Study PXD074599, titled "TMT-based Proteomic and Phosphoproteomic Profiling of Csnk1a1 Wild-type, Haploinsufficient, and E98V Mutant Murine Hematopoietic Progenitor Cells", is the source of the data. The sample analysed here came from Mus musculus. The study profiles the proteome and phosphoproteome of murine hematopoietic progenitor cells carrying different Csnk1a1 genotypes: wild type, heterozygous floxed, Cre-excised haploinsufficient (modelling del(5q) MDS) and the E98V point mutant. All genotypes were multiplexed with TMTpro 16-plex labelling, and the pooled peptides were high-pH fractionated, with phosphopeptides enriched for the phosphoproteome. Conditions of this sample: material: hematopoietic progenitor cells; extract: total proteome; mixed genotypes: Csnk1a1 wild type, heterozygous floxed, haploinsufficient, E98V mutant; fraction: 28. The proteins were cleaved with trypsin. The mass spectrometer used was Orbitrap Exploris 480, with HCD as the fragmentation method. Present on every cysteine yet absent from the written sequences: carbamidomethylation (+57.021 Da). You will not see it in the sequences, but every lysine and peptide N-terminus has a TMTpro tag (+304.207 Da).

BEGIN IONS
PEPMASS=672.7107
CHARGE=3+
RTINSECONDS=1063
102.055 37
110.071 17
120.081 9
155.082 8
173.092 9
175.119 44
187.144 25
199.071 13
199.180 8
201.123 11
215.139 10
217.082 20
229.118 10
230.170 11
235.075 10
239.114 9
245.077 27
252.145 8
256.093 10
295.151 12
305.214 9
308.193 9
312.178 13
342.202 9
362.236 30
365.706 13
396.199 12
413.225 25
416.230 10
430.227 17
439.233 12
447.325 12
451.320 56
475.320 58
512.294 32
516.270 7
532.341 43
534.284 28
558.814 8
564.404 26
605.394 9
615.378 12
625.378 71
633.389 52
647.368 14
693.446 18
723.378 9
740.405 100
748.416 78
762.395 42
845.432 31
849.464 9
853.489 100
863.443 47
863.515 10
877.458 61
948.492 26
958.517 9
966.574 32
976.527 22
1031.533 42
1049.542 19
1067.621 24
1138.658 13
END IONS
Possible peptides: {"NDLDTLLSM(ox)EIK": "secure, 99%"}
PTMs: oxidation on M9; Formula: C75[13C]14H152N16[15N]4O29S; Calculated monoisotopic mass: 2015.1106 Da; Precursor error: -0.2 ppm; Intensity explained: 24%; Backbone bonds with an ion: 8 of 11; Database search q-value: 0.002; Protein match: Engulfment and cell motility protein 1 (Elmo1, Q8BPU7); Taxon: Mus musculus; Observed mass: 2015.110 Da
What each peak is: 451.320 [y1], 863.443 [b5], 762.395 [b4], 102.055 [E immonium], 512.294 [y6-NH3++], 845.432 [b5-H2O], 534.284 [b2], 564.404 [y2], 976.527 [b6], 693.446 [y3], 647.368 [b3], 863.515 [y5-CH4SO], 305.214 [tag ion], 958.517 [b6-H2O], 516.270 [b2-H2O]
Another precursor seems to contribute: GIGTDEATIIDIVTHR, charge 3, m/z 672.37; its peaks: 175.119 [y1], 312.178 [y2], 413.225 [y3], 475.320 [b2], 532.341 [b3], 625.378 [y5], 633.389 [b4], 740.405 [y6], 748.416 [b5], 853.489 [y7], 877.458 [b6], 948.492 [b7], 966.574 [y8], 1049.542 [b8], 1067.621 [y9], 1138.658 [y10]